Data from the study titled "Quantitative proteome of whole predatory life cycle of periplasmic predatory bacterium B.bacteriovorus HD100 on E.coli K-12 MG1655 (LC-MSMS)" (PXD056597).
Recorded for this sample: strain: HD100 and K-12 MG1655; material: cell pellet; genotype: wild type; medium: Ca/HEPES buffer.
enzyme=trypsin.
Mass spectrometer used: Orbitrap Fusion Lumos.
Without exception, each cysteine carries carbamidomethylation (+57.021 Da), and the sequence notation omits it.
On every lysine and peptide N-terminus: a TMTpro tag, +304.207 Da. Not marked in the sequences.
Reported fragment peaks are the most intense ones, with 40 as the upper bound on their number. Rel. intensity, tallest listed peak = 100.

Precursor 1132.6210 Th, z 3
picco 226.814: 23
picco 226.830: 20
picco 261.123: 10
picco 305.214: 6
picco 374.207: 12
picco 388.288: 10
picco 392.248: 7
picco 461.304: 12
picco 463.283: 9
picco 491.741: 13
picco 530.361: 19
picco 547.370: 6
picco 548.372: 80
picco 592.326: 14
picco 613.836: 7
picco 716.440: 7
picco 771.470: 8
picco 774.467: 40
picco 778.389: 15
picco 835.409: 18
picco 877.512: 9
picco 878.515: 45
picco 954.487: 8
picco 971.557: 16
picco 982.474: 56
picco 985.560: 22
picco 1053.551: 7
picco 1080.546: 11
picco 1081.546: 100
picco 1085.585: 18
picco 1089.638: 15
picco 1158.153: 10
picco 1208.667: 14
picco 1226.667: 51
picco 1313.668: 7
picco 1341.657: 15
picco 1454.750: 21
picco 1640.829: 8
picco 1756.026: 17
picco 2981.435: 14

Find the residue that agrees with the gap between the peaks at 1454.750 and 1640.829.
The two peaks differ by 186.079; this matches tryptophan (W), residue mass 186.079.

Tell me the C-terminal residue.
K, that is, lysine.

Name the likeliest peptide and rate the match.
SAEGEGFVPYLWPKPGSPNPEPK
Conf.: secure, 99%

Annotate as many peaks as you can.
548.372: y2; 774.467: y4; 985.560: y6; 1226.667: y9; 613.836: y9++; 1756.026: y11; 878.515: y11++; 971.557: y12++; 1158.153: y15++; 392.248: b1; 463.283: b2; 592.326: b3; 778.389: b5; 835.409: b6; 982.474: b7; 1081.546: b8; 1341.657: b10; 1454.750: b11; 1640.829: b12; 1085.585: b14++; 530.361: y2-H2O; 1208.667: y9-H2O; 954.487: a7; 1053.551: a8; 1313.668: a10; 261.123: int(PY); 374.207: int(PYL); 716.440: int(WPK); 771.470: int(PKPGS); 1089.638: int(PYLWPK); 305.214: intact tag

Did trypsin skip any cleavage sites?
Zero missed sites.

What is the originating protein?
Methyl-accepting chemotaxis protein (Bd3092, Q6MIQ9), residues 141 to 163.